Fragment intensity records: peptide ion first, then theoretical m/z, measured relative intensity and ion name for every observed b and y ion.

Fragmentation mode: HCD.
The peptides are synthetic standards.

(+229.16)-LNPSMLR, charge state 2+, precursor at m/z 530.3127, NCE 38
175.119 100 y1
288.203 7 y2
302.168 2 y5++
343.254 29 b1
419.243 3 y3
457.297 51 b2
554.350 2 b3
603.328 25 y5
641.382 34 b4
717.371 25 y6
772.422 40 b5
885.507 16 b6

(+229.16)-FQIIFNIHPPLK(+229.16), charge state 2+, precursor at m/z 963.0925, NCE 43
376.276 30 y1
377.239 28 b1
489.360 9 y2
505.297 67 b2
586.413 46 y3
618.381 48 b3
683.465 100 y4
731.465 38 b4
820.524 3 y5
878.534 19 b5
992.577 36 b6
1105.661 7 b7
1242.720 3 b8

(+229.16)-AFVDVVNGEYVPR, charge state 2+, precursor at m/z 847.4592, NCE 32
175.119 12 y1
272.172 37 y2
301.207 64 b1
371.240 7 y3
448.276 52 b2
534.303 34 y4
547.344 27 b3
662.371 100 b4
720.367 13 y6
761.440 41 b5
834.410 17 y7
860.508 31 b6
933.479 21 y8
974.551 10 b7
1031.572 7 b8
1032.547 73 y9
1147.574 37 y10
1160.615 33 b9
1246.643 26 y11
1323.678 16 b10
1393.711 32 y12
1422.747 11 b11
1519.799 6 b12

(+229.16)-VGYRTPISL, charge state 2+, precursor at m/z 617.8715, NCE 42
132.102 29 y1
219.134 57 y2
329.239 59 b1
332.218 5 y3
353.216 100 b4++
403.740 21 b5++
429.271 32 y4
452.266 11 b6++
508.808 25 b7++
530.318 20 y5
549.323 75 b3
552.324 45 b8++
686.420 9 y6
705.424 7 b4
849.483 7 y7
906.504 59 y8

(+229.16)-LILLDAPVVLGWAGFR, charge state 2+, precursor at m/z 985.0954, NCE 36
175.119 22 y1
343.254 100 b1
379.209 6 y3
450.246 5 y4
456.338 77 b2
569.422 55 b3
636.325 3 y5
682.506 18 b4
693.347 8 y6
797.533 66 b5
806.431 7 y7
868.570 24 b6
905.499 6 y8
1004.568 2 y9
1064.692 7 b8
1101.620 33 y10
1163.760 4 b9
1172.657 62 y11
1287.684 17 y12
1400.769 13 y13
1513.853 12 y14
1626.937 5 y15

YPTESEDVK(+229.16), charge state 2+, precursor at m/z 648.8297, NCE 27
261.123 23 b2
362.171 14 b3
376.276 47 y1
475.344 26 y2
491.214 18 b4
518.772 8 y7++
567.298 100 y8++
578.246 8 b5
590.371 33 y3
707.288 5 b6
719.414 23 y4
806.446 52 y5
822.315 7 b7
921.384 3 b8
935.488 23 y6
1036.536 30 y7
1133.589 2 y8

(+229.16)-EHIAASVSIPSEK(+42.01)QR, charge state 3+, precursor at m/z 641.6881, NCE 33
175.119 4 y1
248.639 1 b2++
303.178 1 y2
305.182 12 b3++
340.700 30 b4++
359.213 1 b1
376.219 34 b5++
393.709 33 y6++
419.735 31 b6++
469.269 3 b7++
473.283 4 y3
496.272 22 b2
512.785 14 b8++
602.326 4 y4
609.356 9 b3
622.336 1 y11++
680.393 9 b4
689.358 11 y5
751.430 6 b5
786.410 100 y6
838.462 5 b6
899.495 5 y7
937.530 2 b7
986.527 16 y8
1024.562 3 b8
1085.595 2 y9
1172.627 2 y10
1243.664 1 y11

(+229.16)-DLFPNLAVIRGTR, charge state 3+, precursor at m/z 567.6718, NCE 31
175.119 38 y1
301.690 4 y5++
333.188 18 y3
345.197 27 b1
351.224 4 y6++
386.743 9 y7++
443.285 4 y8++
458.281 22 b2
489.289 2 y4
548.833 36 y10++
602.373 7 y5
605.350 100 b3
622.367 22 y11++
678.909 64 y12++
684.914 16 b10++
701.442 11 y6
713.424 4 b11++
763.948 40 b12++
816.445 78 b5
885.563 2 y8
929.529 9 b6
1000.567 13 b7
1096.659 4 y10

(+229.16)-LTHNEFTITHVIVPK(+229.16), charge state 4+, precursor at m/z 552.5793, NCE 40
237.168 7 y2++
291.184 9 b3++
343.254 5 b1
348.206 18 b4++
376.276 26 y1
412.727 34 b5++
444.302 13 b2
473.328 100 y2
475.256 3 b10+++
486.261 22 b6++
536.785 23 b7++
572.397 14 y3
581.361 11 b3
593.327 5 b8++
622.354 2 y14+++
643.851 7 b9++
685.481 8 y4
695.404 3 b4
712.380 2 b10++
784.549 2 y5
824.446 5 b5
971.515 3 b6
1072.562 2 b7
1185.646 1 b8
1286.694 3 b9